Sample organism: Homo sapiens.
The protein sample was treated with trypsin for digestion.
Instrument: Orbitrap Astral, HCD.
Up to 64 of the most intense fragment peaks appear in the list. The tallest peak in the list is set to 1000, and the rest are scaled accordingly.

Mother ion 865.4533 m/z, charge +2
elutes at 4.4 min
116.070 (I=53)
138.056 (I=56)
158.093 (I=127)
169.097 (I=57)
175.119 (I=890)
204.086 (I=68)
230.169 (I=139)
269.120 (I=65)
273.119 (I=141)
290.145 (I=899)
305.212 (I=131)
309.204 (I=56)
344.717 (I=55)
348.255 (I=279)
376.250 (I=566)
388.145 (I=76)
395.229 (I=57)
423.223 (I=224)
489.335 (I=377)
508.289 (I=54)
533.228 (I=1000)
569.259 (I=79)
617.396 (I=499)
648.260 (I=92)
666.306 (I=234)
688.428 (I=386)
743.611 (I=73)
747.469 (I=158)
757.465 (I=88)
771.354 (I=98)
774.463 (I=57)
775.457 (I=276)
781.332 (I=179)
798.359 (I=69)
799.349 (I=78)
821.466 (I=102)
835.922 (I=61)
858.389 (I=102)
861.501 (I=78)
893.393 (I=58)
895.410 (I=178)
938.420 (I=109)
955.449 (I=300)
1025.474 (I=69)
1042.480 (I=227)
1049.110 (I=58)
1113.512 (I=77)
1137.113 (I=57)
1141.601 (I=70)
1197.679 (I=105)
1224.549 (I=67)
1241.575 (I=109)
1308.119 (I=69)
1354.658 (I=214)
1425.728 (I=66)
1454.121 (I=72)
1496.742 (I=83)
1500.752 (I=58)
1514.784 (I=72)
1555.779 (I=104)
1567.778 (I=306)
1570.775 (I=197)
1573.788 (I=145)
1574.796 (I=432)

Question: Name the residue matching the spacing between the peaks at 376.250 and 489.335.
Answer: The separation is 113.085, consistent with leucine or isoleucine (L/I) at residue mass 113.084.

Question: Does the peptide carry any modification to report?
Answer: Affirmative: a TMTpro tag on the N-terminus.

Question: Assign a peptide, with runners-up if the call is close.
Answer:
1) [+304.2071]-ALQASPPLDQDDR, 0.99

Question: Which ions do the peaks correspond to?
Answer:
m/z 175.119: y1 +R
m/z 290.145: y2 +D
m/z 533.228: y4 +QD
m/z 648.260: y5 +D
m/z 858.389: y7 +PL
m/z 955.449: y8 +P
m/z 1042.480: y9 +S
m/z 1113.512: y10 +A
m/z 1241.575: y11 +Q
m/z 1354.658: y12 +L
m/z 376.250: b1 +[+304.2071]-A
m/z 489.335: b2 +L
m/z 617.396: b3 +Q
m/z 688.428: b4 +A
m/z 775.457: b5 +S
m/z 1197.679: b9
m/z 1555.779: b12 +QDD
m/z 158.093: y1-NH3
m/z 273.119: y2-NH3
m/z 388.145: y3-NH3
m/z 938.420: y8-NH3
m/z 1224.549: y11-NH3
m/z 757.465: b5-H2O
m/z 348.255: a1
m/z 747.469: a5
m/z 395.229: SPPL internal
m/z 423.223: PPLD internal
m/z 569.259: PLDQD internal
m/z 666.306: PPLDQD internal
m/z 305.212: tag ion

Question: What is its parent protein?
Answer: Tight junction protein 2 (TJP2, Q9UDY2), residues 126 to 138.